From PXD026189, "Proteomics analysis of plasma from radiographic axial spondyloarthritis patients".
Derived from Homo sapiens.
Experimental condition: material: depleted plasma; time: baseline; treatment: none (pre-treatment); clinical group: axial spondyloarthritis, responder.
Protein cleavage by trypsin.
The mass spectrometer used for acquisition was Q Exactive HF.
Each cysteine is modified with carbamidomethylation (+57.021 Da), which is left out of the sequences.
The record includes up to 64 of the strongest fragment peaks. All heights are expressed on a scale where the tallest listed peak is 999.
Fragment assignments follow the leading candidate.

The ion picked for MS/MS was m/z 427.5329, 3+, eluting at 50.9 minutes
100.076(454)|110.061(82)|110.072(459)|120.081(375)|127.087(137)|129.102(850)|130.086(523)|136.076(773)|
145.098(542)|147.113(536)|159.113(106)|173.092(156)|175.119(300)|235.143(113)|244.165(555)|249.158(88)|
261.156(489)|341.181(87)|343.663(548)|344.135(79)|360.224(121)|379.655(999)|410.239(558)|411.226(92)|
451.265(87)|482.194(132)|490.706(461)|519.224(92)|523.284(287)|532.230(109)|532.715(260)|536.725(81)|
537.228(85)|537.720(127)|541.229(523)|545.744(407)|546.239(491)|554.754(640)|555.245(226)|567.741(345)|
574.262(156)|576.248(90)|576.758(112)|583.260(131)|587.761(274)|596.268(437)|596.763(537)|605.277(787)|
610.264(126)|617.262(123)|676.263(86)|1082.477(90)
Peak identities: 147.113 [y1], 261.156 [y2], 360.224 [y3], 523.284 [y4], 676.263 [y5], 554.754 [y9^2], 605.277 [y10^2], 173.092 [b2], 129.102 [y1-H2O], 130.086 [y1-NH3], 545.744 [y9-H2O^2], 546.239 [y9-NH3^2], 596.268 [y10-H2O^2], 596.763 [y10-NH3^2], 145.098 [a2], 136.076 [imm. Y]
Putative IDs: {"ATGVLYDYVNK and a calcium ion in place of two protons (+37.947 Da), position not fixed by the fragments": "90%"}
Source protein: Apolipoprotein B-100 (APOB, P04114); Protein's organism: Homo sapiens